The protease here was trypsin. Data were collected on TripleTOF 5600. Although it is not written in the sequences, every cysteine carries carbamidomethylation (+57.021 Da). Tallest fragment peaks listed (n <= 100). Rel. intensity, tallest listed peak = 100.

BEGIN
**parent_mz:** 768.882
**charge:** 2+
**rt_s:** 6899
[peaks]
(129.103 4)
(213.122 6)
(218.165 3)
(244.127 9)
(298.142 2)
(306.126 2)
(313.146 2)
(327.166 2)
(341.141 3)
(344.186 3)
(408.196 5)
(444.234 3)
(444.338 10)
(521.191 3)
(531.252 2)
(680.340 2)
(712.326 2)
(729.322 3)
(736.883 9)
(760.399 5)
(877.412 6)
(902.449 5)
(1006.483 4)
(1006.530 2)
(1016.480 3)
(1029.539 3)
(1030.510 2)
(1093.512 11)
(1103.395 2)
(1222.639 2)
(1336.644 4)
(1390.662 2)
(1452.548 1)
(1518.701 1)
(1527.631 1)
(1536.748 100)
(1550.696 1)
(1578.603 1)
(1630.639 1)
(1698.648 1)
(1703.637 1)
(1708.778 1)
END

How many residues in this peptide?
13 residues in total.

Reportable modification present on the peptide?
Yes, list oxidation on M11.

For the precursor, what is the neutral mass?
The m/z less the proton mass (1.00728), all multiplied by 2, is 1535.749 Da.

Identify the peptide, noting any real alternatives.
LSDKSELENLM(+15.99)NK, 0.99

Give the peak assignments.
y1-H2O 129.103, y2-NH3 244.127, b3-H2O 298.142, y3 408.196, parent-CH4SO²⁺ 736.883, b8 902.449, y8 1006.483, b9 1016.480, y9 1093.512, y11 1336.644, b12 1390.662

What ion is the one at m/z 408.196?
The peak at m/z 408.196 is the ion y3, which here means the last 3 residues (MNK), charge 1+.

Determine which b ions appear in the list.
b8, b9 and b12.

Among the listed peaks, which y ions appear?
y3, y8, y9 and y11.